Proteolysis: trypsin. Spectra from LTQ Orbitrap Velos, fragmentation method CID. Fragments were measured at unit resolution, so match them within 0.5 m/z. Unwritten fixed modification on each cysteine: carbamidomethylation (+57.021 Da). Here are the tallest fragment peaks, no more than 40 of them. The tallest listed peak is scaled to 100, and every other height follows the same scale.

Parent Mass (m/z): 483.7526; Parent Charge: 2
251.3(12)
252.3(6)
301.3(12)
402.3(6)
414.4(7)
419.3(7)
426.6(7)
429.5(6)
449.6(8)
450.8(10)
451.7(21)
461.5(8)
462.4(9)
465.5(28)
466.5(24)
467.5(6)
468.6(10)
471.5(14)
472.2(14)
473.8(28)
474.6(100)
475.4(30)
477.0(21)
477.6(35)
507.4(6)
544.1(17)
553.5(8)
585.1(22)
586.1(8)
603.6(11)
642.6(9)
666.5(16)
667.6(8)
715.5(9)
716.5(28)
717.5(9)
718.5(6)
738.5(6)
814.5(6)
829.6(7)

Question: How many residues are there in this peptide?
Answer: 8 residues in total.

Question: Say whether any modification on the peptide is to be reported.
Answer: Yes, it is modified: a heavy SILAC label on K8.

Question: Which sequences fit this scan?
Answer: YHIGDEVK[+6.0201]
ID confidence: 0.99

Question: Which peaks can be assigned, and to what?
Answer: 301.3: b2, 402.3: y7^2+, 414.4: b3, 471.5: b4, 474.6: precursor-18^2+, 553.5: y5, 666.5: y6, 667.6: y6 isotope, 715.5: b6, 814.5: b7

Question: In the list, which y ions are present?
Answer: y5, y6 and y7.

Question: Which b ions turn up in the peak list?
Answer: b2, b3, b4, b6 and b7.